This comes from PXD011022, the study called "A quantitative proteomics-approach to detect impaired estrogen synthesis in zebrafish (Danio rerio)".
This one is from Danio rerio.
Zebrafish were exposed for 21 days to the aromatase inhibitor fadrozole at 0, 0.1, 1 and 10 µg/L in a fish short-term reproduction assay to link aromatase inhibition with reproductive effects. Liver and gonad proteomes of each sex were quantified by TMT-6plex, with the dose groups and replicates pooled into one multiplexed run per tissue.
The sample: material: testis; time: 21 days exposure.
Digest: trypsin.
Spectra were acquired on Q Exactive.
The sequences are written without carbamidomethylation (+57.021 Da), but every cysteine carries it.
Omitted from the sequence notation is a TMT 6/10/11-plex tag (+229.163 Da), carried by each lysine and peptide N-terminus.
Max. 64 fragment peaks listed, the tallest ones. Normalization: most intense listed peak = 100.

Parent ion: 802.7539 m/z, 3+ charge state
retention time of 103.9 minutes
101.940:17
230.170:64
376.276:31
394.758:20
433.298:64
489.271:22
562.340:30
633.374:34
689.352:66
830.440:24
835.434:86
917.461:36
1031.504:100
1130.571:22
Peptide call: MQAELDNVNTLLSDAEGK, 0.99
Mods: only the fixed ones; Molecular formula: C96[13C]8H174N24[15N]2O36S; Precursor error: -4.8 ppm; Matched intensity: 90%; Bond coverage: 10 of 17; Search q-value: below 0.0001; Order taken from the database: M1-Q2, A3-E4, L5-D6, N9-L12, S13-D14
Labelled peaks: 1031.504 is b7, 835.434 is y6, 689.352 is b4, 230.170 is whole tag, 433.298 is y2, 917.461 is b6, 633.374 is y4, 376.276 is y1, 562.340 is y3, 1130.571 is b8, 489.271 is b2